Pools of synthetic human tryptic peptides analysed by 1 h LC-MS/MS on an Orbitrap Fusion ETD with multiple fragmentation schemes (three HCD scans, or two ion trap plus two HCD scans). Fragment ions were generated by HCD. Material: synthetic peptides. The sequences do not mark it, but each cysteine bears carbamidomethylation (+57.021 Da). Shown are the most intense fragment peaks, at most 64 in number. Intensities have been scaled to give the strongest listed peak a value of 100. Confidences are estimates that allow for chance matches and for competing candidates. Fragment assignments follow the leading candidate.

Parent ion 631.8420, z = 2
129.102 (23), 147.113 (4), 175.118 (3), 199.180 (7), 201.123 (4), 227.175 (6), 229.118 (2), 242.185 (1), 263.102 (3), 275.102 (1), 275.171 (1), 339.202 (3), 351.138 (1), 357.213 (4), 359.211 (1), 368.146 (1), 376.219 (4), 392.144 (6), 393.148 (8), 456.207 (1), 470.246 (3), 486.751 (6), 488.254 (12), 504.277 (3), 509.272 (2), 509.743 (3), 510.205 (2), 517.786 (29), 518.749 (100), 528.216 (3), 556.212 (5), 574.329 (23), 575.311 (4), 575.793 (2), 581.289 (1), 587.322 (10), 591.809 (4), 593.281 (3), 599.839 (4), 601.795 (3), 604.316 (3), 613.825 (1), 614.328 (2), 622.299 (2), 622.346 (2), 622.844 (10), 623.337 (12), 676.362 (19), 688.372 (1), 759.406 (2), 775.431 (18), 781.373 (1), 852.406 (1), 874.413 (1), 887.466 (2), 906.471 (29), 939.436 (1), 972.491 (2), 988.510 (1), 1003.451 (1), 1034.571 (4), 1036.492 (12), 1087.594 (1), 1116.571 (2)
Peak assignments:
129.102	y1-H2O
147.113	y1
201.123	a2
229.118	b2
242.185	int. LK
275.171	y2
339.202	b3-H2O
357.213	b3
359.211	int. KMV
376.219	y3
470.246	b4-H2O
488.254	b4
504.277	y4
509.272	y9-NH3 2+
517.786	y9 2+
574.329	y10 2+
575.311	y5
587.322	b5
676.362	y6
688.372	b6
759.406	b7
775.431	y7
887.466	b8
906.471	y8
988.510	b9
1034.571	y9
1116.571	b10
Proposed peptides:
1. DLKMVTAQTQK (99%)
Molecular formula: C53H95N15O18S | Precursor error: -0.5 ppm